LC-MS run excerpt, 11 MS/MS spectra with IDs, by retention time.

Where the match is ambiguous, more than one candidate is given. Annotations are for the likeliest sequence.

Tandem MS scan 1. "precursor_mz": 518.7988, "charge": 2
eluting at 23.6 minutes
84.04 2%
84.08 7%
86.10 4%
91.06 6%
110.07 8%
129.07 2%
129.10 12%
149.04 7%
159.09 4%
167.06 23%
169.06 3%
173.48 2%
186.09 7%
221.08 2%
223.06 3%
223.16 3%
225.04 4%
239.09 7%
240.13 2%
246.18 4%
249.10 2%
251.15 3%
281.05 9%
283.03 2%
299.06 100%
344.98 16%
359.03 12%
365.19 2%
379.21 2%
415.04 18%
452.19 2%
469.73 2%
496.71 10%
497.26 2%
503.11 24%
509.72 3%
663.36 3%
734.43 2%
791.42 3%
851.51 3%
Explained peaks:
ion	m/z
y2 +KV	246.18
y7	851.51
b2 +GQ	186.09
b6	663.36
b7 +Q	791.42
b2-NH3	169.06
Q-NH3 immonium	84.04
K-NH3 immonium	84.08
L/I immonium	86.10
H immonium	110.07
Proposed peptides:
- GQVQHLQKV (90%)
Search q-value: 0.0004 | Observed mass: 1035.583 Da

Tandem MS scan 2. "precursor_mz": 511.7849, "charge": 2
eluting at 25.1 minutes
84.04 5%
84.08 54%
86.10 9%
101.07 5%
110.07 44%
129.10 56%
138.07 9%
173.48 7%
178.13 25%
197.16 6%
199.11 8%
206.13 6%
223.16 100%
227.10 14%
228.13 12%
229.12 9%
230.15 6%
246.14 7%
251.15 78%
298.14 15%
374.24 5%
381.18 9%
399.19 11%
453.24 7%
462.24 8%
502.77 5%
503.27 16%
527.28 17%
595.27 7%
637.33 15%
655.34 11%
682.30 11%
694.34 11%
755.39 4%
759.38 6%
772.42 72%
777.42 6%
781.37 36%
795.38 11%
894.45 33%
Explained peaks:
ion	m/z
y2 +QV	246.14
y3 +K	374.24
y7	772.42
b2 +HI	251.15
b7	777.42
y2-H2O	228.13
y2-NH3	229.12
y7-NH3	755.39
a2	223.16
parent-NH3 2+	503.27
int PE-CO	199.11
int PE	227.10
int TK	230.15
int PEA	298.14
int PEAT	399.19
int PEATK	527.28
int PEATKQ	655.34
E-H2O immonium	84.04
K-NH3 immonium	84.08
L/I immonium	86.10
Q immonium	101.07
H immonium	110.07
Proposed peptides:
- HIPEATKQV (99%)
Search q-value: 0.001 | Observed mass: 1021.555 Da

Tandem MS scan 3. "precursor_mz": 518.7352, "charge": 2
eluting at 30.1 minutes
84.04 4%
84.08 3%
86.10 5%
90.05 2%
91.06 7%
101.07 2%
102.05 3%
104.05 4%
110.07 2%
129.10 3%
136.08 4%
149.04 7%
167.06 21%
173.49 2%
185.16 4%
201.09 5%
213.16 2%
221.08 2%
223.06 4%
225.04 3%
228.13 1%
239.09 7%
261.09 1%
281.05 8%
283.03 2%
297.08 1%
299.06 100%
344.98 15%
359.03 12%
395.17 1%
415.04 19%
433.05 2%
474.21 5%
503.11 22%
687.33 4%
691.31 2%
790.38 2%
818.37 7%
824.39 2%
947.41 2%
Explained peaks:
ion	m/z
y1 +A	90.05
b6	687.33
b7 +M	818.37
b8 +E	947.41
b8 2+	474.21
y2-H2O	201.09
a7	790.38
E-H2O immonium	84.04
K-NH3 immonium	84.08
L/I immonium	86.10
Q immonium	101.07
E immonium	102.05
M immonium	104.05
Proposed peptides:
- KLDDSQMEA (90%)
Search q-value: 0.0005 | Observed mass: 1035.456 Da

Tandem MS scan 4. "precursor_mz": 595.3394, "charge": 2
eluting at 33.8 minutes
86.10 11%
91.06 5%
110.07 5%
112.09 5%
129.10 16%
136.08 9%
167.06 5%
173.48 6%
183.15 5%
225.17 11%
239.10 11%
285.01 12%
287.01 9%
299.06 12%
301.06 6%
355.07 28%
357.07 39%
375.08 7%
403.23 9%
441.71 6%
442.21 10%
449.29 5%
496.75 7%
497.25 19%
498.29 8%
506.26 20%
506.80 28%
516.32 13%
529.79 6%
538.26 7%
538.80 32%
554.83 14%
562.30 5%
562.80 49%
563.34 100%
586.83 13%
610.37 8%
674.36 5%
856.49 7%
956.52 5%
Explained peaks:
ion	m/z
y3 +RDI	403.23
y4 +L	516.32
b5	674.36
b8 2+ +LRD	529.79
y7-CH4SO	856.49
b5-CH4SO	610.37
parent-CH4SO 2+	563.34
parent-NH3 2+	586.83
L/I immonium	86.10
R-NH3 immonium	112.09
Proposed peptides:
- RLM[Oxidation]KELRDI (90%)
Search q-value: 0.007 | Observed mass: 1188.664 Da

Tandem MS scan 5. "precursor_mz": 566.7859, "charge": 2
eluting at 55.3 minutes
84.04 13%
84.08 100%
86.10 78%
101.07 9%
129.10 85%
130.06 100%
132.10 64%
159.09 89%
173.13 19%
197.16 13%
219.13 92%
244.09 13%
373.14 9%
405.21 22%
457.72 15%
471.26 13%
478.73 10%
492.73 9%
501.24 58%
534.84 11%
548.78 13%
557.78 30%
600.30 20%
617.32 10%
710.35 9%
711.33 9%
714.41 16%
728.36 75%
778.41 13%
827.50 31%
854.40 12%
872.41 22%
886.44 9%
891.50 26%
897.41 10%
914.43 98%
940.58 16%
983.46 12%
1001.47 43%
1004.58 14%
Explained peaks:
ion	m/z
y1 +L	132.10
y2 +S	219.13
y3 +W	405.21
b4	471.26
b5 +E	600.30
b6 +Q	728.36
b7 +W	914.43
b7 2+	457.72
b8 +S	1001.47
b8 2+	501.24
b6-H2O	710.35
b6-NH3	711.33
b7-NH3	897.41
b8-H2O	983.46
b8-NH3 2+	492.73
a7	886.44
parent-H2O 2+	557.78
int NE	244.09
int NEE	373.14
E-H2O immonium	84.04
K-NH3 immonium	84.08
L/I immonium	86.10
Q immonium	101.07
W immonium	159.09
Proposed peptides:
- KVNEEQWSL (99%)
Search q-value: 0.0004 | Observed mass: 1131.557 Da

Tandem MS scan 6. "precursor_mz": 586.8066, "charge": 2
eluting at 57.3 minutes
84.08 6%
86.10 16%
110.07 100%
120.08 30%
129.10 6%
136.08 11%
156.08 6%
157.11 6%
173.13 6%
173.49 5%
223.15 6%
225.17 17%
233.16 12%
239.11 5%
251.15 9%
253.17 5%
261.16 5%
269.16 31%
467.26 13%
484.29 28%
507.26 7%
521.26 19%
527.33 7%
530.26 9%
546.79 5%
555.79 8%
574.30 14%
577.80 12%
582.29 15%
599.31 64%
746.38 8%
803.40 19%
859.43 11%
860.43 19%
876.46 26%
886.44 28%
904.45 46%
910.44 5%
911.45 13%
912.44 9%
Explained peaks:
ion	m/z
y2 +HL	269.16
y5 +FGT	574.30
b4	484.29
b5 +D	599.31
b6 +F	746.38
b7 +G	803.40
b8 +T	904.45
b9 2+ +H	521.26
y2-H2O	251.15
b2-NH3	253.17
b4-NH3	467.26
b5-NH3	582.29
b8-H2O	886.44
a8	876.46
parent-H2O 2+	577.80
int TH	239.11
L/I immonium	86.10
H immonium	110.07
F immonium	120.08
Proposed peptides:
- RIVDDFGTHL (99%)
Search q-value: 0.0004 | Observed mass: 1171.599 Da

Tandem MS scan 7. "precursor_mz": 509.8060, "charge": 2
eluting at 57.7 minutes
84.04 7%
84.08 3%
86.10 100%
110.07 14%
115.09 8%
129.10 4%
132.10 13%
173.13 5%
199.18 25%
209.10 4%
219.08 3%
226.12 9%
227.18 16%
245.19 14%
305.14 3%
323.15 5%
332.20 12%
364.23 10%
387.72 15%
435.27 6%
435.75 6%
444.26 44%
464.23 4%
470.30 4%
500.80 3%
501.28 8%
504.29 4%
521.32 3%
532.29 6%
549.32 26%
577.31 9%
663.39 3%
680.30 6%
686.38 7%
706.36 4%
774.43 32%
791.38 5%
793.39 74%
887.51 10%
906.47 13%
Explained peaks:
ion	m/z
y1 +L	132.10
y2 +L	245.19
y4 +PQ	470.30
b2 +IL	227.18
b3 +H	364.23
b4 +A	435.27
b5 +N	549.32
b7 +PQ	774.43
b7 2+	387.72
b8 +L	887.51
b8 2+	444.26
b5-NH3	532.29
b8-NH3 2+	435.75
a2	199.18
a5	521.32
parent-H2O 2+	500.80
int HA	209.10
int PQ	226.12
int HAN	323.15
Q-NH3 immonium	84.04
L/I immonium	86.10
H immonium	110.07
Proposed peptides:
- ILHANPQLL (99%)
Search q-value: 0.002 | Observed mass: 1017.597 Da

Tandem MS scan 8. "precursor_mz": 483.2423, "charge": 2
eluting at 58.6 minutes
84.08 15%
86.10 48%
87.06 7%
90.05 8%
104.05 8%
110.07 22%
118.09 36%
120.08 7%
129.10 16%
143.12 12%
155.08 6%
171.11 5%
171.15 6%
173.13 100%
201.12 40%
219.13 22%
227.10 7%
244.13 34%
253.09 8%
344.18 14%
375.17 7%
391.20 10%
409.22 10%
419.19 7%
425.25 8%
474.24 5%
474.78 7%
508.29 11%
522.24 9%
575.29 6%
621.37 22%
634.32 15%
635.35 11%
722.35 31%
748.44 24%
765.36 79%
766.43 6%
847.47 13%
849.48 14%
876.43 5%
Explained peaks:
ion	m/z
y1 +A	90.05
y3 +PG	244.13
y4 +F	391.20
y6 +KD	634.32
y7 +M	765.36
b2 +SL	201.12
b5 +MKD	575.29
b6 +F	722.35
b8 +PG	876.43
a2	173.13
parent-H2O 2+	474.24
int PG	155.08
int MKD	375.17
int MKDF	522.24
K-NH3 immonium	84.08
L/I immonium	86.10
M immonium	104.05
F immonium	120.08
Proposed peptides:
- SLMKDFPGA (99%)
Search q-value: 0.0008 | Observed mass: 964.470 Da

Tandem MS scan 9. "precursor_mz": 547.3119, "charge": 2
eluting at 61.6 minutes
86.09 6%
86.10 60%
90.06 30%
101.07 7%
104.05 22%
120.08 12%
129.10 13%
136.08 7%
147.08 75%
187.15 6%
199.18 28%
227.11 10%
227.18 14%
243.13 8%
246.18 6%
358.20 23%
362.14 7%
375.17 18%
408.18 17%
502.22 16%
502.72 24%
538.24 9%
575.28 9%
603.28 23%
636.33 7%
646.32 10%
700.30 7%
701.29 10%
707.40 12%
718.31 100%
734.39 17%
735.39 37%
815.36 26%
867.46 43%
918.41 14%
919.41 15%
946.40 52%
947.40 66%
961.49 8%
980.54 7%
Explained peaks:
ion	m/z
y2 +KV	246.18
y7	867.46
y8 +I	980.54
b2 +II	227.18
y3-NH3	358.20
y6-NH3	735.39
a2	199.18
L/I immonium	86.10
Y immonium	136.08
Proposed peptides:
- IIDYTLEKV (90%)
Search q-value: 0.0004 | Observed mass: 1092.609 Da

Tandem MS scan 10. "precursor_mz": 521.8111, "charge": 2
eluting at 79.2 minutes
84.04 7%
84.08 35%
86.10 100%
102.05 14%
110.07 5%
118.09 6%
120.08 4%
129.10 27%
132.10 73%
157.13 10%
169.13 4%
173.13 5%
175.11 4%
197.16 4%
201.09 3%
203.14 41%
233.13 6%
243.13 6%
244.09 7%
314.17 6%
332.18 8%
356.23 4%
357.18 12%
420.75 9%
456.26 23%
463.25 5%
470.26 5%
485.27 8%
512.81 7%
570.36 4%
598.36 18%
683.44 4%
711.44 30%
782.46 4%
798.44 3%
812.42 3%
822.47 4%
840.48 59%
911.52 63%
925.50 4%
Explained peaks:
ion	m/z
y1 +I	132.10
y2 +A	203.14
y3 +E	332.18
b3 +KLN	356.23
b4 +E	485.27
b5 +L	598.36
b6 +L	711.44
b7 +E	840.48
b7 2+	420.75
b8 +A	911.52
b8 2+	456.26
y3-H2O	314.17
b7-H2O	822.47
a5	570.36
a6	683.44
parent-H2O 2+	512.81
int EA	201.09
int EL	243.13
int NE	244.09
int LNE	357.18
int LNEL	470.26
E-H2O immonium	84.04
K-NH3 immonium	84.08
L/I immonium	86.10
E immonium	102.05
Proposed peptides:
- KLNELLEAI (99%)
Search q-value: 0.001 | Observed mass: 1041.608 Da

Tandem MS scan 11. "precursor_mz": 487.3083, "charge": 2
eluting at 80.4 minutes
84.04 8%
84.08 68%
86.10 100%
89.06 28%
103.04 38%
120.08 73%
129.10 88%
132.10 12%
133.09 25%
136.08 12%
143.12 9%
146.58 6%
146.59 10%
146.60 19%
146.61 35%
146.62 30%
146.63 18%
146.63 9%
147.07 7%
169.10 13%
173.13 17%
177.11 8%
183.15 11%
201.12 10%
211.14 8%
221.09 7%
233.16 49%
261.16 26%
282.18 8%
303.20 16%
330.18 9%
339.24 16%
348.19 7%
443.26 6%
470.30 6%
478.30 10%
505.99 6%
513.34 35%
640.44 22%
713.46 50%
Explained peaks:
ion	m/z
y3 +KGV	303.20
y5 +PL	513.34
y7 +SL	713.46
b2 +FL	261.16
b3 +S	348.19
b3-H2O	330.18
b4-H2O	443.26
a2	233.16
parent-H2O 2+	478.30
int LS-CO	173.13
int LP-CO	183.15
int LS	201.12
int LP	211.14
int PLK	339.24
K-NH3 immonium	84.08
L/I immonium	86.10
F immonium	120.08
Proposed peptides:
- FLSLPLKGV (98%)
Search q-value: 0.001 | Observed mass: 972.602 Da

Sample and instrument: Species: Homo sapiens. Sample conditions: run type: fraction series; strain: SK-N-MC expressing HLA-A*02:01; material: cells; health: Ewing sarcoma; treatment: interferon gamma; dose: 100 IU/mL; time: 24 h; extract: HLA class I peptides (bb7.2 immunoprecipitation); fraction: 10. The experiment did not involve protease digestion of the sample. Peptides were fragmented with HCD and the spectra were recorded on Orbitrap Fusion.